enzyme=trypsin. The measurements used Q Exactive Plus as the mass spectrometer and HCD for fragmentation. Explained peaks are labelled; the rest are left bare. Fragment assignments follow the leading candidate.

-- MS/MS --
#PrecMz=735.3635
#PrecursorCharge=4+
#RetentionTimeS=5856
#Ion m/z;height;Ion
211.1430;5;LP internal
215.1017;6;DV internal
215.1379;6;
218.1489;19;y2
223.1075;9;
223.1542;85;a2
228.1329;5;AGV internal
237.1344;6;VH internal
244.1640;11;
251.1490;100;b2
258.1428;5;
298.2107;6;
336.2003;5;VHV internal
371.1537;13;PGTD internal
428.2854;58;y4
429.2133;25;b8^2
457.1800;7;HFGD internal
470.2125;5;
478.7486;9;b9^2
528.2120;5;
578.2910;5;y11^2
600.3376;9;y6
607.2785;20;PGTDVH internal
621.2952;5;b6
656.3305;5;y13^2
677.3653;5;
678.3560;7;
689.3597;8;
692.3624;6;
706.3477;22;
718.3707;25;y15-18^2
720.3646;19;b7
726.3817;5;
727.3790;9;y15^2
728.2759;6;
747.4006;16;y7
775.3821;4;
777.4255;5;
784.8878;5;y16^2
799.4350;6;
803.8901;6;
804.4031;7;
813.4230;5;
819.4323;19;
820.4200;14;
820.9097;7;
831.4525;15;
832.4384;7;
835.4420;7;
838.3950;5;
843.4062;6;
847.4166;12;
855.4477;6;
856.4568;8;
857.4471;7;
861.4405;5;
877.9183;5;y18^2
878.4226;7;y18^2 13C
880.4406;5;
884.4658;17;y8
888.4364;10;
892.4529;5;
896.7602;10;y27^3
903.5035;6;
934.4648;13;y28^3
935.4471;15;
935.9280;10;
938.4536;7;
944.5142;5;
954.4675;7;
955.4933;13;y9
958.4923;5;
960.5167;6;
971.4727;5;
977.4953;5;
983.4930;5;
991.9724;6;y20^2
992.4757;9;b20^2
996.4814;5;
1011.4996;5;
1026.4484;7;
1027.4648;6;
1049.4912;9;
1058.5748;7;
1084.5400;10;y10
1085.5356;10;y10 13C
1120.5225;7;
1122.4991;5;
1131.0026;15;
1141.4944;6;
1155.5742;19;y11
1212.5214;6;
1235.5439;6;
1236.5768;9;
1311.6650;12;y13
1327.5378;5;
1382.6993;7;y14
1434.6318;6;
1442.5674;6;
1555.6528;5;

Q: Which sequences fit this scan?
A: HLPGTDVHVLN(+0.98)DADAAGVAEAHFGDPLAK - 95%

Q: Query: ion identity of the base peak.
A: m/z 251.1490 = b2; the first 2 residues (HL), charge 1+.

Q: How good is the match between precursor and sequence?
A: Theoretical m/z = 735.3637, thus error = -0.3 ppm.